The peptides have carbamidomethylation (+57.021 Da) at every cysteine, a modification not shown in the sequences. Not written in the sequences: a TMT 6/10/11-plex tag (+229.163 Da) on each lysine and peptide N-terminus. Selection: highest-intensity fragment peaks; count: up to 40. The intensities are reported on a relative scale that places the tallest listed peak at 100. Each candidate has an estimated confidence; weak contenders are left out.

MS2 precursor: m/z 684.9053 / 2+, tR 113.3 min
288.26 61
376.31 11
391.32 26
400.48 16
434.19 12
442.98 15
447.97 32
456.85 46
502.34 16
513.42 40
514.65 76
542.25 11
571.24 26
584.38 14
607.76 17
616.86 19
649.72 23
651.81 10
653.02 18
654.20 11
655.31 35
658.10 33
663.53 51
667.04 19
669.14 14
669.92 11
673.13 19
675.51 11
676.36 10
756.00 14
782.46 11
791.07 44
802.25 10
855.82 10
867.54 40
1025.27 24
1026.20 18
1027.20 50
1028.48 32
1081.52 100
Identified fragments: y(2) 288.26 | y(4) 502.34 | b(3) 584.38 | b(4) 655.31 | b(6) 867.54 | b(8) 1081.52
Candidate: LLQAPDVDLR
Probability correct: 99%
Modified residues: only the fixed ones | Molecular formula: C58[13C]4H106N15[15N]O18 | Calculated mass: 1367.7976 Da | Explained intensity: 25% | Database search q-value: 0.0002 | Organism: Homo sapiens

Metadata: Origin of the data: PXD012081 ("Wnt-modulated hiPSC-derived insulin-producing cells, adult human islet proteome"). The origin of the sample is Homo sapiens. Recorded for this sample: run type: fraction series; material: hiPSC-derived pancreatic endocrine cells and adult pancreatic islets (mixed in TMT pool); extract: basic pH reversed-phase peptide fraction. The proteins were cleaved with trypsin. The spectra come from Orbitrap Fusion, and fragmentation was by CID. Low-resolution MS/MS; allow 0.5 m/z on fragment masses.